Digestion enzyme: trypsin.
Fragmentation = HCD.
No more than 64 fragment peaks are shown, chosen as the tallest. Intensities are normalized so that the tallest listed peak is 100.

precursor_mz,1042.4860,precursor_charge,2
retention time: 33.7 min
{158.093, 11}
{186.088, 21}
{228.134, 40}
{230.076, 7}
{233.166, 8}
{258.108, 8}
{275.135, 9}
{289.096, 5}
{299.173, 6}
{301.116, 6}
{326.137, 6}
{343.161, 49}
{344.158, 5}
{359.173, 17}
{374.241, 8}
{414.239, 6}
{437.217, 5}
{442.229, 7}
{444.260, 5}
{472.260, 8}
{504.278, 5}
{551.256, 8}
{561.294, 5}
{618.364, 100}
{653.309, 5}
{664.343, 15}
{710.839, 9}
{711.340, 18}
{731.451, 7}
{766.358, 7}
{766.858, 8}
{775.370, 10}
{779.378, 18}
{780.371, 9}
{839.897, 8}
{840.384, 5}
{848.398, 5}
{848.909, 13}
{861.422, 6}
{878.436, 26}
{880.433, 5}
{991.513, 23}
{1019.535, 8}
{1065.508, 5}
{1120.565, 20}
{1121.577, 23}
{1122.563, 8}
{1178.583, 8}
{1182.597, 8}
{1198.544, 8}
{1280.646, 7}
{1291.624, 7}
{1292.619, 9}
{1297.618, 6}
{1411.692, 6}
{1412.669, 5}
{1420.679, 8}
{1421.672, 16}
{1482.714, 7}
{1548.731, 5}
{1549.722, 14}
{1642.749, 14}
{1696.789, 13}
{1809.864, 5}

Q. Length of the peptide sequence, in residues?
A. The peptide has 17 residues.

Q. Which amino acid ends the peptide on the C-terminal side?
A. Lysine, written K.

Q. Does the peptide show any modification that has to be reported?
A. Yes. Modification list: carbamidomethylation on C5 and carbamidomethylation on C10.

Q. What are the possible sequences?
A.
  LNDVC[+57.0215]ANDYC[+57.0215]QIPFNLK 99%

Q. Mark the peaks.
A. b2 228.13 | internal AND 301.12 | b3-NH3 326.14 | b3 343.16 | internal PFN 359.17 | y3 374.24 | a4 414.24 | b4 442.23 | internal IPFN 472.26 | y4-NH3 504.28 | y5 618.36 | y6 731.45 | y8 1019.54 | y9 1182.60 | y10 1297.62 | y11 1411.69 | y12 1482.71 | y13 1642.75

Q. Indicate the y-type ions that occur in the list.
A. y3, y5, y6, y8, y9, y10, y11, y12 and y13.

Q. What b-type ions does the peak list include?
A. b2, b3 and b4.